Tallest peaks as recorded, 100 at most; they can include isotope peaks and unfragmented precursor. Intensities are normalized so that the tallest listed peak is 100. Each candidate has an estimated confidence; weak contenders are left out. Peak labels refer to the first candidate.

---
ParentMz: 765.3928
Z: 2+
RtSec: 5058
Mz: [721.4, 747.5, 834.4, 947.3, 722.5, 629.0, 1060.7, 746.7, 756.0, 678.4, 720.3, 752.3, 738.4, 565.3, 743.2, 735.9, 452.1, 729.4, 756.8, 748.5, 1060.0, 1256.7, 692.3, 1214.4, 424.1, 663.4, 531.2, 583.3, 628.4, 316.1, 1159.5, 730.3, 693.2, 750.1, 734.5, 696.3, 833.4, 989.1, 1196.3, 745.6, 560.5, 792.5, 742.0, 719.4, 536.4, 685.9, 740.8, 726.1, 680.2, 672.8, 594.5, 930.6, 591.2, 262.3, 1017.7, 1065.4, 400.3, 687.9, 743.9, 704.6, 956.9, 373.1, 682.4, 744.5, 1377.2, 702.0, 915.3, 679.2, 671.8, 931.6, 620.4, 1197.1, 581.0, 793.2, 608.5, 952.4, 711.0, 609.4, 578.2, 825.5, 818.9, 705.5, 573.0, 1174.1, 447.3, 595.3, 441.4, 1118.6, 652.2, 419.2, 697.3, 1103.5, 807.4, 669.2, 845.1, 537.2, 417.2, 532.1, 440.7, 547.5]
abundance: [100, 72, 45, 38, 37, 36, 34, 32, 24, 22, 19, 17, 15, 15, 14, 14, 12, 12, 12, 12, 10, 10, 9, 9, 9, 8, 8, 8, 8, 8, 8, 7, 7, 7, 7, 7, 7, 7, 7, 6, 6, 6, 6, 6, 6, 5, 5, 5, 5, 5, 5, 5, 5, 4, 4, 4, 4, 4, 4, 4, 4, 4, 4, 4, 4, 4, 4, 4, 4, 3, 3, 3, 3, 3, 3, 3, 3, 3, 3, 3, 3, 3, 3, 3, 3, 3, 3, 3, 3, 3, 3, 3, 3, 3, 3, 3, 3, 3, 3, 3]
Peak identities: 447.3 -> y4; 565.3 -> b6-H2O; 583.3 -> b6; 729.4 -> y7-NH3; 730.3 -> y7-NH3 iso1; 746.7 -> y7; 833.4 -> y8; 930.6 -> y9-NH3; 931.6 -> y9-NH3 iso1; 947.3 -> y9; 952.4 -> b10-H2O; 1256.7 -> a13
Putative IDs:
#1 LGEDAPNSSVLNSVK	0.90
Modified residues: none
Chemical formula: C64H108N18O25
Calculated mass: 1528.7733 Da
Bonds covered: 4 of 14
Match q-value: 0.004
From protein: Iodothyronine deiodinase (Dio2, Q9QXV5)
Species: Mus musculus
Neutral mass: 1528.771 Da
Stretches of unproven order: L1-P6, S9-L11, N12-K15

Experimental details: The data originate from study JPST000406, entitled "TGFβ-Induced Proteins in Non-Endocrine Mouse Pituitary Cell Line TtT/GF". Sample species: Mus musculus. Recorded for this sample: strain: TtT/GF; material: cultured cells; silac mix: vehicle (light) and TGFβ (heavy); fraction: fraction 13. Protease for the digest: trypsin. The instrument used was LTQ Orbitrap. The fragment scans are low resolution (about ±0.5 m/z).